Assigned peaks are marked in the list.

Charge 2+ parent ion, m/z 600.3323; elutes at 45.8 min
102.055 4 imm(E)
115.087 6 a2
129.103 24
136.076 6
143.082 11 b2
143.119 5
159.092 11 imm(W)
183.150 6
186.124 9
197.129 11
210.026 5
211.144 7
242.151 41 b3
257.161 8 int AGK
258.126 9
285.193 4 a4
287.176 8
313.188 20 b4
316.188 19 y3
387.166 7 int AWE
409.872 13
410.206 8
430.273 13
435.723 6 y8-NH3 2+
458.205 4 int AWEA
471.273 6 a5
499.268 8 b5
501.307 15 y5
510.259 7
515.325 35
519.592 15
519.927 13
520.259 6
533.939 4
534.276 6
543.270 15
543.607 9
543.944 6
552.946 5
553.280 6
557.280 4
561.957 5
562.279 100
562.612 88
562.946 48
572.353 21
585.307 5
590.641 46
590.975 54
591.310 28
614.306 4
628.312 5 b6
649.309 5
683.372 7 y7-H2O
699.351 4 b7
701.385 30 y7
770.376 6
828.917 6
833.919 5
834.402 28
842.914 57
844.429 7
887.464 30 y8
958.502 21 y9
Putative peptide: AAVAWEAGKPLS
Confidence: probable, 90%
Molecular formula: C55H86N14O16
Monoisotopic mass: 1198.6346 Da
Matched intensity: 26%
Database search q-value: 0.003
Source protein: Alcohol dehydrogenase class-3 (ADH5, P11766)
Protein positions: 10-21
Precursor neutral mass: 1198.650 Da

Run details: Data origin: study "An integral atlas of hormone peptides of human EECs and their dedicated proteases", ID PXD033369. Organism of origin: Homo sapiens. No protease digestion was performed before the peptides were measured. The instrument was Orbitrap Exploris 480.